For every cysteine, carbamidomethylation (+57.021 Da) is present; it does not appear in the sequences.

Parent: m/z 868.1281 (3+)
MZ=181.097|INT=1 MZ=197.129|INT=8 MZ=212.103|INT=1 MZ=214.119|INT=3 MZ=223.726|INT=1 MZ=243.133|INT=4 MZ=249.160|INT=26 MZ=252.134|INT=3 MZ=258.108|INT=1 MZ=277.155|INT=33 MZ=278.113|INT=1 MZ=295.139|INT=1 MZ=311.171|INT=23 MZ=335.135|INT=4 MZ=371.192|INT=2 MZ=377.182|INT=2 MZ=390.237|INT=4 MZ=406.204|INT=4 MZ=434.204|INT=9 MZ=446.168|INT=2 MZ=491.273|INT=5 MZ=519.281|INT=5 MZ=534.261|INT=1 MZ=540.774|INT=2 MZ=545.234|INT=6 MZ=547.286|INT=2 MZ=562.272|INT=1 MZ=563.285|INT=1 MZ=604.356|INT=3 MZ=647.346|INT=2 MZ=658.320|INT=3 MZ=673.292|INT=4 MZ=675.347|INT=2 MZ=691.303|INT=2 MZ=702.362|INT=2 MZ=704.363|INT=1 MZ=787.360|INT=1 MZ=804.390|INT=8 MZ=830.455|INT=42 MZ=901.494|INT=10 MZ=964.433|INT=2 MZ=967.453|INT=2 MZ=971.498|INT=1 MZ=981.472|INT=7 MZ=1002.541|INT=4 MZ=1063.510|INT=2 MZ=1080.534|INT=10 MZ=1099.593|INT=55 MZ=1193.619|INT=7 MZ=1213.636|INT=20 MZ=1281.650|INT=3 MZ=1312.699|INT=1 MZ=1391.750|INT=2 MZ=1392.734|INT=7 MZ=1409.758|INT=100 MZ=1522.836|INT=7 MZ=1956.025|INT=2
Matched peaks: {"y4": 491.273, "y5 +I": 604.356, "y7 +PE": 830.455, "y8 +A": 901.494, "y9 +T": 1002.541, "y10 +P": 1099.593, "y11 +N": 1213.636, "y12 +V": 1312.699, "y13 +P": 1409.758, "y14 +I": 1522.836, "y18": 1956.025, "b2 +YL": 277.155, "b3 +I": 390.237, "b4 +E": 519.281, "b5 +Q": 647.346, "b6 +G": 704.363, "b8 +YN": 981.472, "b9 +V": 1080.534, "b10 +I": 1193.619, "y13-18": 1391.750, "y13-17": 1392.734, "b8-17": 964.433, "b9-17": 1063.510, "a2": 249.160, "internal PV": 197.129, "internal NP": 212.103, "internal NV": 214.119, "internal IE": 243.133, "internal EQ": 258.108, "internal YN": 278.113, "internal PVN": 311.171, "internal GYN": 335.135, "internal IEQ": 371.192, "internal YNV": 377.182, "internal GYNV": 434.204}
Match: YLIEQGYNVIPVNPTAPEIMGRK
Probability correct: 99%
Modified residues: none | Formula: C118H188N30O34S | Calculated mass: 2601.3625 Da | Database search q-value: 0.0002 | Organism: Nitrososphaera viennensis | Neutral mass: 2601.362 Da

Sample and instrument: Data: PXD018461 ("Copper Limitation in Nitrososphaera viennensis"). Source species: Nitrososphaera viennensis EN76. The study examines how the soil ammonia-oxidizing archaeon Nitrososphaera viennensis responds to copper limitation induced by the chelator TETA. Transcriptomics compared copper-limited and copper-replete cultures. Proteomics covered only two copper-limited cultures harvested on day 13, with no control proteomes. The sample: strain: EN76; material: cells; treatment: copper limitation (TETA chelator); time: 13 days; extract: TRIzol protein extract. The digest was prepared with trypsin. For these measurements the instrument was Q Exactive Plus. These are deconvoluted peaks, so an ion of higher charge, the precursor included, can appear at its 1+ m/z.